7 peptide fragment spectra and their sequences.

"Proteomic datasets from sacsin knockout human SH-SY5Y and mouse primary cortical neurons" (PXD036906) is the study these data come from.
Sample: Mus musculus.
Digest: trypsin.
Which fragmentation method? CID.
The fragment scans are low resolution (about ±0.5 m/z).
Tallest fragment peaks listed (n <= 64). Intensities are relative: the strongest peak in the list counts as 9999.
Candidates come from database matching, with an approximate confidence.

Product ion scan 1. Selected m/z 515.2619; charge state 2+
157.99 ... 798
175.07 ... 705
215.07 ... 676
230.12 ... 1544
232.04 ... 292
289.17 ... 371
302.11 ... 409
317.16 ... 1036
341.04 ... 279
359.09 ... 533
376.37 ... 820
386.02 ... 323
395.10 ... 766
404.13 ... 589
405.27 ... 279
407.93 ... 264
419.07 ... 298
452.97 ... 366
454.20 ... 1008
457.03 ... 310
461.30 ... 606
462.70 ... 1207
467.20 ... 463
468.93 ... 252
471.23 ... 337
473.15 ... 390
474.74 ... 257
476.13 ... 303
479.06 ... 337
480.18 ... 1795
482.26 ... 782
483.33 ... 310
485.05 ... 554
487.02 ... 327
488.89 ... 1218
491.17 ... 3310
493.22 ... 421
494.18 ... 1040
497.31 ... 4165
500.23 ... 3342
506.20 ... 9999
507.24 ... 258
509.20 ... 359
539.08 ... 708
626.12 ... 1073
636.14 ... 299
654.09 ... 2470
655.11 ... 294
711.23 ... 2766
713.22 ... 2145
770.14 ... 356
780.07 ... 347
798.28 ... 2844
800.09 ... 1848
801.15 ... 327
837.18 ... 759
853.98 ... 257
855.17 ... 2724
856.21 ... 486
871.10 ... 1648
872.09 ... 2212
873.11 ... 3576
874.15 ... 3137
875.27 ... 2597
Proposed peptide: [+229.1629]-SSSYGSGR - 99%
Assignments: 157.99 = y1-NH3, 175.07 = y1, 215.07 = y2-NH3, 232.04 = y2, 289.17 = a1, 302.11 = y3-NH3, 317.16 = b1, 359.09 = y4-NH3, 376.37 = a2 or y4, 386.02 = b2-H2O, 404.13 = b2, 473.15 = b3-H2O, 491.17 = b3, 506.20 = parent-H2O++, 539.08 = y5, 626.12 = y6, 636.14 = b4-H2O, 654.09 = b4, 655.11 = b4 13C, 711.23 = b5, 713.22 = y7, 798.28 = b6, 855.17 = b7, 856.21 = b7 13C

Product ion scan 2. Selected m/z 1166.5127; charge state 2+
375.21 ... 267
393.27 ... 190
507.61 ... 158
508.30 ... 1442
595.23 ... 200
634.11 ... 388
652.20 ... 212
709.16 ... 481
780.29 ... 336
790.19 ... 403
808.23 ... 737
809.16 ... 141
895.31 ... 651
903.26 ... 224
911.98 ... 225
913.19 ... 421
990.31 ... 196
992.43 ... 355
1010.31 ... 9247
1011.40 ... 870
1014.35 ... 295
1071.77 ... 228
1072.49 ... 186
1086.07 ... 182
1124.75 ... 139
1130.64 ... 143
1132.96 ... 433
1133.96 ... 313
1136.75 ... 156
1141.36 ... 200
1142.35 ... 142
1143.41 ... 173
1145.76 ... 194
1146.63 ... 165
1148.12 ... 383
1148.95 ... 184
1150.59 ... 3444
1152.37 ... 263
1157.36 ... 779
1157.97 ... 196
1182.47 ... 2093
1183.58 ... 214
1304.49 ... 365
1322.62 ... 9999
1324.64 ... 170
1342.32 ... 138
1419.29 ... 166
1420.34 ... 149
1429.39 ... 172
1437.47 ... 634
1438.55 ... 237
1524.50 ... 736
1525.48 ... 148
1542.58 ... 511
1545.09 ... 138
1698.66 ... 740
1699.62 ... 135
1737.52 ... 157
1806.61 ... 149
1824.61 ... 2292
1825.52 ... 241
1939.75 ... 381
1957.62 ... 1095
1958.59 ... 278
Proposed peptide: [+229.1629]-YDSGGVSN[+0.9840]GDC[+57.0215]SLGVSGDEAR - 99%
Assignments: 375.21 = y3, 508.30 = b2, 595.23 = b3, 652.20 = b4, 709.16 = b5, 780.29 = a6, 808.23 = b6, 809.16 = b6 13C, 895.31 = b7, 903.26 = y9, 992.43 = b8-H2O, 1010.31 = b8, 1011.40 = b8 13C, 1150.59 = y11, 1157.36 = parent-H2O++, 1182.47 = b10, 1183.58 = b10 13C, 1304.49 = y13-H2O, 1322.62 = y13, 1437.47 = y14, 1438.55 = y14 13C, 1542.58 = b13, 1698.66 = b15, 1699.62 = b15 13C, 1824.61 = y19, 1957.62 = b18, 1958.59 = b18 13C

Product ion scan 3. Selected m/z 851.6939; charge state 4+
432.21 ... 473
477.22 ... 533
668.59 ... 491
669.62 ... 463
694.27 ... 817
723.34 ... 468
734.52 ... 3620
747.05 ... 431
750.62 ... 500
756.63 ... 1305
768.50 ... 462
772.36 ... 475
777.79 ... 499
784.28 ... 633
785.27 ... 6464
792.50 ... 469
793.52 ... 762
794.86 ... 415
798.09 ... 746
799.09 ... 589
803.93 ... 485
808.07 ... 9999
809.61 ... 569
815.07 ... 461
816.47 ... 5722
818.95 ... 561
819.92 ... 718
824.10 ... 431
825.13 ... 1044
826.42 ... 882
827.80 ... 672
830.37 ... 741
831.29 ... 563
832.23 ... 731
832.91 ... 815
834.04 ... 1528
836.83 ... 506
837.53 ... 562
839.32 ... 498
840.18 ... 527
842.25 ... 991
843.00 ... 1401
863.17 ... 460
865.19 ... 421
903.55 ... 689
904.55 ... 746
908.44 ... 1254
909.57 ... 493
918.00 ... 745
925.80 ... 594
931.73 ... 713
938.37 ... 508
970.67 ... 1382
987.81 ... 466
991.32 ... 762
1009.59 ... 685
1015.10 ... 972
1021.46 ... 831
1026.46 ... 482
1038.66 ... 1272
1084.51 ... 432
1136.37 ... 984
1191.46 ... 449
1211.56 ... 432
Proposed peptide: [+229.1629]-K[+229.1629]PITPDLLMTPSDQGDVDLDVDFAADR at M+1 - 90%
Assignments: 432.21 = y4, 694.27 = y6, 734.52 = b9++, 768.50 = y14++, 785.27 = b10++, 908.44 = y8, 909.57 = y8 13C, 918.00 = y17++, 1021.46 = y9, 1084.51 = b16++, 1136.37 = y10

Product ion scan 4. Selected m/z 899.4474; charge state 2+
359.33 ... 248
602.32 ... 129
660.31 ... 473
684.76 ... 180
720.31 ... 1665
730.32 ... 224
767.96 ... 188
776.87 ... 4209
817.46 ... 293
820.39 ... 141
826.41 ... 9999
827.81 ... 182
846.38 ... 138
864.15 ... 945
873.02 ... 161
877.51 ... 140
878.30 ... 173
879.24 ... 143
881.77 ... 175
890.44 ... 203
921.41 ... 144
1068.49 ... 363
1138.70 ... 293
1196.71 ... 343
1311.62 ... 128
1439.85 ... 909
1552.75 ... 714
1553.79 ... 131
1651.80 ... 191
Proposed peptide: [+229.1629]-TETVC[+57.0215]TFQDGALVQ - 90%
Assignments: 359.33 = y3, 602.32 = y6, 660.31 = b4, 720.31 = b11++, 730.32 = y7, 820.39 = b5, 890.44 = parent-H2O++, 921.41 = b6, 1068.49 = b7, 1138.70 = y10, 1196.71 = b8, 1311.62 = b9, 1439.85 = b11, 1552.75 = b12, 1553.79 = b12 13C, 1651.80 = b13

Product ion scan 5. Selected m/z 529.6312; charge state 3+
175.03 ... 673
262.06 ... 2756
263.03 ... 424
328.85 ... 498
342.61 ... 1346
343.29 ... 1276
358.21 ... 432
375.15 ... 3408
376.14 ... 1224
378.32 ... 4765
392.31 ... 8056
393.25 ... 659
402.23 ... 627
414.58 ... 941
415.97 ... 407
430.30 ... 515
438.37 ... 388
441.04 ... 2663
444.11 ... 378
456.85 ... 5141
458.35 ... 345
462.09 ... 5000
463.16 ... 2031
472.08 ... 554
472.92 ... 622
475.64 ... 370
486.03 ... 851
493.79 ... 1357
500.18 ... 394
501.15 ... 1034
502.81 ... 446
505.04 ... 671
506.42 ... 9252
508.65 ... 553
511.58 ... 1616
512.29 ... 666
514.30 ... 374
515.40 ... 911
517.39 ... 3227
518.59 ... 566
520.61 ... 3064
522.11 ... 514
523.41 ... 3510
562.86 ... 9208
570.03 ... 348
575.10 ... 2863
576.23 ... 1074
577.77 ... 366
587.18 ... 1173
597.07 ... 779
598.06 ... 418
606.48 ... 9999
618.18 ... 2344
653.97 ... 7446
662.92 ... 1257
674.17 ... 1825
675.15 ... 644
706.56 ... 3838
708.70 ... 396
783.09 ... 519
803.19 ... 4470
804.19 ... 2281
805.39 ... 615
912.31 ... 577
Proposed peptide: [+229.1629]-GGENPVEVISLSR at M+1 - 99%
Assignments: 175.03 = y1, 262.06 = y2, 342.61 = b5++, 375.15 = y3, 376.14 = y3 13C, 392.31 = b6++, 402.23 = y7++, 444.11 = y4-H2O, 456.85 = b7++, 462.09 = y4, 463.16 = y4 13C, 500.18 = y9++, 506.42 = b8++, 523.41 = parent-H2O+++, 562.86 = b9++, 570.03 = b4-NH3, 575.10 = y5, 576.23 = y5 13C, 587.18 = b4, 606.48 = b10++, 653.97 = b11-H2O++, 662.92 = b11++, 674.17 = y6, 675.15 = y6 13C, 706.56 = b12++, 783.09 = b6, 803.19 = y7, 804.19 = y7 13C, 912.31 = b7

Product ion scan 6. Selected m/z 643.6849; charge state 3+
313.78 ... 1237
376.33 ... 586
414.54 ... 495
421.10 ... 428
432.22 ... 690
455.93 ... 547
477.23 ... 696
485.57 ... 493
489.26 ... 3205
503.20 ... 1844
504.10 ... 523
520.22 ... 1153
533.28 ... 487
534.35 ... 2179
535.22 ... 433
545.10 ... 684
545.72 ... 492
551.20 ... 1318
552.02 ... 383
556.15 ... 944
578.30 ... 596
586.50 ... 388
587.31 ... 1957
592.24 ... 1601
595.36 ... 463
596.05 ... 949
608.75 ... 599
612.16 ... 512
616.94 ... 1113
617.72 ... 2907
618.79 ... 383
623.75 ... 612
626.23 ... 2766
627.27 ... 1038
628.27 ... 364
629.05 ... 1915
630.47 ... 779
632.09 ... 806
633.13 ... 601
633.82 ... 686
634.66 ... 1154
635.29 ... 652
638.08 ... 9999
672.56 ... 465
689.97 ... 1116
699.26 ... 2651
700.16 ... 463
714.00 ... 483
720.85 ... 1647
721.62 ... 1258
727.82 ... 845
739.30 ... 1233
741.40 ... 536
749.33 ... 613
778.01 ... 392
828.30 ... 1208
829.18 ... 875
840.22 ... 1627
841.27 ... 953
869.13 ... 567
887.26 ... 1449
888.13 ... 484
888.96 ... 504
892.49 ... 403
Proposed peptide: [+229.1629]-SSVPVENFTIHGGLSR - 99%
Assignments: 313.78 = y6++, 432.22 = y4, 489.26 = y5, 503.20 = b3, 504.10 = b3 13C, 551.20 = y10++, 596.05 = b9++, 626.23 = y6, 627.27 = y6 13C, 699.26 = b5, 700.16 = b5 13C, 714.00 = y13++, 720.85 = b11++, 739.30 = y7, 749.33 = b12++, 828.30 = b6, 840.22 = y8, 841.27 = y8 13C

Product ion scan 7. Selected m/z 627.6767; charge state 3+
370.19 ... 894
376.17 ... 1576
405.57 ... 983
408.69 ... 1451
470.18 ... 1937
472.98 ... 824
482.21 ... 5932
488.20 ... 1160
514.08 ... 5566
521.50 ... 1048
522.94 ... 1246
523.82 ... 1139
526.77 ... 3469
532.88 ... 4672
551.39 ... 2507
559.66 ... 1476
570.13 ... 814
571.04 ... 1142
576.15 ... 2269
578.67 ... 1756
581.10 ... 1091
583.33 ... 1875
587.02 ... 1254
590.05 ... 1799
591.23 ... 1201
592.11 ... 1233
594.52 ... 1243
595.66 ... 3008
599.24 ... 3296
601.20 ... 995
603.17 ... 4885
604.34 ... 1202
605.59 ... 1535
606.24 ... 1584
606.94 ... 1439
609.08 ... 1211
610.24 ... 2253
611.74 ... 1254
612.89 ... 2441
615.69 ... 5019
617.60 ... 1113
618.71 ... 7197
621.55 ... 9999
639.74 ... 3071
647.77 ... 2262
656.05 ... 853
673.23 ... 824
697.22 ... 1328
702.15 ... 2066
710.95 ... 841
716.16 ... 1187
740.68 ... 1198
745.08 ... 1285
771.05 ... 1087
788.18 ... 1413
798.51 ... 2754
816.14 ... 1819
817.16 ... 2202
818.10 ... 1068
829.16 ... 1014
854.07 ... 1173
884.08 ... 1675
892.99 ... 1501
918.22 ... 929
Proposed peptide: [+229.1629]-VSETVAFTDVN[+0.9840]SILR - 98%
Assignments: 482.21 = b7++, 488.20 = y4, 532.88 = b8++ or y9++, 590.05 = b9++, 603.17 = y5, 604.34 = y5 13C, 618.71 = y11++, 621.55 = parent-H2O+++, 639.74 = b10++, 697.22 = b11++, 702.15 = y6, 740.68 = b12++, 745.08 = b5, 816.14 = b6, 817.16 = y7, 818.10 = y7 13C, 918.22 = y8